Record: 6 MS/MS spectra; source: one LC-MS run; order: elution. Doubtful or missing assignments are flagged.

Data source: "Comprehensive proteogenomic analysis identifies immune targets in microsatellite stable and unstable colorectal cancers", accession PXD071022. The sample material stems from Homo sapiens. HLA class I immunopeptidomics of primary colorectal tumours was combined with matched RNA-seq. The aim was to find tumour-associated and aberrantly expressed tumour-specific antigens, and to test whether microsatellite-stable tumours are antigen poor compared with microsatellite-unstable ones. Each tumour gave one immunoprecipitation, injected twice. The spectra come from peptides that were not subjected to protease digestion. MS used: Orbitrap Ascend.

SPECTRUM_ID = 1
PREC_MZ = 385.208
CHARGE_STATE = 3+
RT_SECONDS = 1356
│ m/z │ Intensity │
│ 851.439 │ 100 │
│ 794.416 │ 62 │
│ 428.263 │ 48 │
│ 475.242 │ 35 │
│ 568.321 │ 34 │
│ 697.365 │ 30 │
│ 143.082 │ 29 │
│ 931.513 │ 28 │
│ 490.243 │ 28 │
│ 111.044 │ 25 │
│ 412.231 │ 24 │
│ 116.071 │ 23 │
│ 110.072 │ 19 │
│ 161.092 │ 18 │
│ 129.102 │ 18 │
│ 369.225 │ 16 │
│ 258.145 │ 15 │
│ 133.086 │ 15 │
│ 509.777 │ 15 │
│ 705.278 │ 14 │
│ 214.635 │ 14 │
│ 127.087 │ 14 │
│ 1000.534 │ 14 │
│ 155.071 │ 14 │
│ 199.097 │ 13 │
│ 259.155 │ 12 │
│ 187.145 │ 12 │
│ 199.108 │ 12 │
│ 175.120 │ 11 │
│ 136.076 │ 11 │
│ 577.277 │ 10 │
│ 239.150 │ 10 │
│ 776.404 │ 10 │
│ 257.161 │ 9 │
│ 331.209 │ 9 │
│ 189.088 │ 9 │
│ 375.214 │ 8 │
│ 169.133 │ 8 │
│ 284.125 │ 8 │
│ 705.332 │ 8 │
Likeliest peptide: no confident match

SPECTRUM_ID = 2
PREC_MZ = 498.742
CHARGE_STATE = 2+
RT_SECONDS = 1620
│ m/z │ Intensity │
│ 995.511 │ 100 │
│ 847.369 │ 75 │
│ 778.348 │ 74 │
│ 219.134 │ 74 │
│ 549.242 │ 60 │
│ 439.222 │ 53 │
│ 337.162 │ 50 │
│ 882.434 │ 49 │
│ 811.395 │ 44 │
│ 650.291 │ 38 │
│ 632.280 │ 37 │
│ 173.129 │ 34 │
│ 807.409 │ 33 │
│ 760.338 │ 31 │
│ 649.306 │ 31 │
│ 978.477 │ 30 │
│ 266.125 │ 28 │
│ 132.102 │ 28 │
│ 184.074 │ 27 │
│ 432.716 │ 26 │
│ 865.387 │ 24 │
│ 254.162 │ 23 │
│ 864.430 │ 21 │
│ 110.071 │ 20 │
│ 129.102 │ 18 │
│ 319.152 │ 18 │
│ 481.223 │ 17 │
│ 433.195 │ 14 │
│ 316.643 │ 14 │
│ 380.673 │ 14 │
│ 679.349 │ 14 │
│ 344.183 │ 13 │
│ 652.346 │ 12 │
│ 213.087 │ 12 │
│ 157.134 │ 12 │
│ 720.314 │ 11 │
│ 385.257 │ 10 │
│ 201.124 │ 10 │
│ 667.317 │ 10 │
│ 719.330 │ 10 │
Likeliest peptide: HQAPDTQSI, 0.98
Elemental formula: C41H65N13O16
Protein: Transcription factor Gibbin (AHDC1, Q5TGY3)
Organism: Homo sapiens
Assigned peaks: 132.102 is y1, 219.134 is y2, 266.125 is b2, 337.162 is b3, 549.242 is b5, 650.291 is b6, 778.348 is b7, 865.387 is b8, 433.195 is b8(2+), 201.124 is y2-H2O, 319.152 is b3-H2O, 632.280 is b6-H2O, 316.643 is b6-H2O(2+), 760.338 is b7-H2O, 380.673 is b7-H2O(2+), 847.369 is b8-H2O, 213.087 is internal PD, 110.071 is immonium H

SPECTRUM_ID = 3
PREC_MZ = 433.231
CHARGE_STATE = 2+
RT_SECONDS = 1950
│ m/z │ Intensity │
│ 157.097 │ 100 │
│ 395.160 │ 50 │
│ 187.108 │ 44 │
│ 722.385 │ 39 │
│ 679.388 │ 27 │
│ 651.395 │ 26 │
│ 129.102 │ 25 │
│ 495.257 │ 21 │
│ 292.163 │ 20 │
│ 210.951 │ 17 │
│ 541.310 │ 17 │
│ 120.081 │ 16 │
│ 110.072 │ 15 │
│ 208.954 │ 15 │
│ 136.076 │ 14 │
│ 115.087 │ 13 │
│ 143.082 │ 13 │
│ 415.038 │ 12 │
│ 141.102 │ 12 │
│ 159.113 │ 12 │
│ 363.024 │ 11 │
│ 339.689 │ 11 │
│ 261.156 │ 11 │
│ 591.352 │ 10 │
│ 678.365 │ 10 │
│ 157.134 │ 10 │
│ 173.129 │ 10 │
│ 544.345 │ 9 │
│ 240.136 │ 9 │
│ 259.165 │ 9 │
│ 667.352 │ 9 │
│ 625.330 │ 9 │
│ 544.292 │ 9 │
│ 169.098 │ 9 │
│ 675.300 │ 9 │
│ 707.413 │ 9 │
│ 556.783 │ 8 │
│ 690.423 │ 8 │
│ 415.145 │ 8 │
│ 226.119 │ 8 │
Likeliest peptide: no reliable match

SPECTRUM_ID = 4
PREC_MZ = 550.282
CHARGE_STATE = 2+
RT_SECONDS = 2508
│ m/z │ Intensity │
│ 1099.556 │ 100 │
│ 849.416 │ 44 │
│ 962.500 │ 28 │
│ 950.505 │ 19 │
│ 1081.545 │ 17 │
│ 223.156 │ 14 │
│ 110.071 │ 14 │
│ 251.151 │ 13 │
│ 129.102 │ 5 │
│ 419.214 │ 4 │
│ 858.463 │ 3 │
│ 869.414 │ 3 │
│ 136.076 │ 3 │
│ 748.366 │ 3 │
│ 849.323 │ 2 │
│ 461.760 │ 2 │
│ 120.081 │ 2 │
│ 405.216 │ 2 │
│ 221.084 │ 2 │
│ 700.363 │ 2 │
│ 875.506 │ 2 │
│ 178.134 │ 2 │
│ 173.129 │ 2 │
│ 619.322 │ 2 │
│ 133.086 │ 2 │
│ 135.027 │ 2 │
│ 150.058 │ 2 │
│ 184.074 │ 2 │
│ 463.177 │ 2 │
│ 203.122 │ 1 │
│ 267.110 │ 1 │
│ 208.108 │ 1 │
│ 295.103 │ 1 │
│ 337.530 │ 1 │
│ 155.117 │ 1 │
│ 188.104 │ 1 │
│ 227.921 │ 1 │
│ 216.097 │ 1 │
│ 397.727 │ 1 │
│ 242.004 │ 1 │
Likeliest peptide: HLTEREALM, 0.98
Elemental formula: C46H78N14O15S
Protein: Mast/stem cell growth factor receptor Kit (KIT, P10721)
Organism: Homo sapiens
Assigned peaks: 150.058 is y1, 619.322 is y5, 748.366 is y6, 849.416 is y7, 962.500 is y8, 251.151 is b2, 419.214 is b7(2+), 950.505 is b8, 223.156 is a2, 1099.556 is precursor, 110.071 is immonium H

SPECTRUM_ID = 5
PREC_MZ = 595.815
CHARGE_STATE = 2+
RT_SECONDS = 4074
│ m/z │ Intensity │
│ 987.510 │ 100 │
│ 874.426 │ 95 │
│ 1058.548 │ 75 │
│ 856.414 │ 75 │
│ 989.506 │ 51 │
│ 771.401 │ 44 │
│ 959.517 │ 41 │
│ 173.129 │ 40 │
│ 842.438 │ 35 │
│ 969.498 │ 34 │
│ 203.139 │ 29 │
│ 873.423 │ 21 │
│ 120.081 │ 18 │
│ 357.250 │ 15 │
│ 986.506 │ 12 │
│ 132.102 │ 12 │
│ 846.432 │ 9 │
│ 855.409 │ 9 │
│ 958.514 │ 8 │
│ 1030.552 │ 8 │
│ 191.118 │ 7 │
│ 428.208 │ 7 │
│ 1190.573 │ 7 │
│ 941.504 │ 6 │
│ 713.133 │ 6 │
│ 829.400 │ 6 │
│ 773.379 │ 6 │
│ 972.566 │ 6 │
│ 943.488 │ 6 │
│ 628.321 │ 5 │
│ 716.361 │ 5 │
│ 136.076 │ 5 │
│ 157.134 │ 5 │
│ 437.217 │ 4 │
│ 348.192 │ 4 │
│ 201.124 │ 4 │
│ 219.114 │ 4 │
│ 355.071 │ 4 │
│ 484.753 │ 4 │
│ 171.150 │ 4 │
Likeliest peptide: no peptide assigned

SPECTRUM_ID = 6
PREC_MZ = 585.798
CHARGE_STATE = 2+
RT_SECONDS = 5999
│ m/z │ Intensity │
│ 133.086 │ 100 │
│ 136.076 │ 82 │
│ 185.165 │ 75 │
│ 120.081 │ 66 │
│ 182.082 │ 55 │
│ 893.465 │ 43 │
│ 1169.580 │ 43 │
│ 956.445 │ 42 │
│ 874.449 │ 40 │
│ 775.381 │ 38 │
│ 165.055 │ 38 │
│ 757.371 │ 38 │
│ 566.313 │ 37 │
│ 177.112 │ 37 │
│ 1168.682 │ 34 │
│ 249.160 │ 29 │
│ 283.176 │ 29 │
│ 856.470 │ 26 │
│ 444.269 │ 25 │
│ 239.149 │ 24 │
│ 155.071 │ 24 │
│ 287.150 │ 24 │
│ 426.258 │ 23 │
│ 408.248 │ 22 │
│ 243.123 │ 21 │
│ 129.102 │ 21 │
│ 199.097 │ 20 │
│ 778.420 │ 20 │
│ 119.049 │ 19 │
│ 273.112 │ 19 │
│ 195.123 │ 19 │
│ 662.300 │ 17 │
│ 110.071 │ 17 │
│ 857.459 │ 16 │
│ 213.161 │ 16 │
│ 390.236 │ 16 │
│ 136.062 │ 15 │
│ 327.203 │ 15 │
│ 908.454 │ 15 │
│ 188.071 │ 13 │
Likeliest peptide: no confident match